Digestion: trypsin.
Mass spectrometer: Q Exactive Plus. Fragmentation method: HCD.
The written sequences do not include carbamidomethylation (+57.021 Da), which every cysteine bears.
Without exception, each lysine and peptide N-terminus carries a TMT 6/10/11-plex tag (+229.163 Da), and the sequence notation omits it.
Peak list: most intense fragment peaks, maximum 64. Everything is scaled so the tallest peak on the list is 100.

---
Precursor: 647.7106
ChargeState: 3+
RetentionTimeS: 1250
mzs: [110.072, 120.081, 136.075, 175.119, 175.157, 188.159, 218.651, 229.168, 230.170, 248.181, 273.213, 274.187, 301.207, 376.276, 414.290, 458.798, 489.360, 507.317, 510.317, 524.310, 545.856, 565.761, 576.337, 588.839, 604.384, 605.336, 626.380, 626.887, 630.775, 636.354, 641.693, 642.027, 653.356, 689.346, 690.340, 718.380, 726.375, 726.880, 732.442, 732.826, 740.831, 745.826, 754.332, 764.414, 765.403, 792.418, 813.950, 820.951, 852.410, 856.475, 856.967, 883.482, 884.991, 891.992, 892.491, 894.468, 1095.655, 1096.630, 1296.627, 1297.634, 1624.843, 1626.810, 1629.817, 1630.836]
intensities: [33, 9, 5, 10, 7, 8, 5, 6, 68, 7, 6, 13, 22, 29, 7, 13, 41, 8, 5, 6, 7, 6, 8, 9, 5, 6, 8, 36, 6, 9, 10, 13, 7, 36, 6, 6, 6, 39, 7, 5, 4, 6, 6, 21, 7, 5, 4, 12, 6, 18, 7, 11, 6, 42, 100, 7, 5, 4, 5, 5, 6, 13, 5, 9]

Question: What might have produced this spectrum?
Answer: ALCDYKQDLK (99%)

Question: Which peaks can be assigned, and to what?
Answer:
136.08,immonium Y
230.17,intact tag
273.21,a(1)
301.21,b(1)
376.28,y(1)
414.29,b(2)
489.36,y(2)
604.38,y(3)
605.34,b(6) 2+
626.89,y(6) 2+
636.35,internal-DYK
642.03,parent-NH3 3+
689.35,b(4)
726.88,b(8) 2+
732.44,y(4)
764.41,y(8) 2+
820.95,y(9) 2+
852.41,b(5)

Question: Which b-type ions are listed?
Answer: b1, b2, b4, b5, b6 and b8.

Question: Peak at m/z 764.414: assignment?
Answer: The peak at m/z 764.414 is the ion y(8) 2+, which here means the last 8 residues (CDYKQDLK), charge 2+.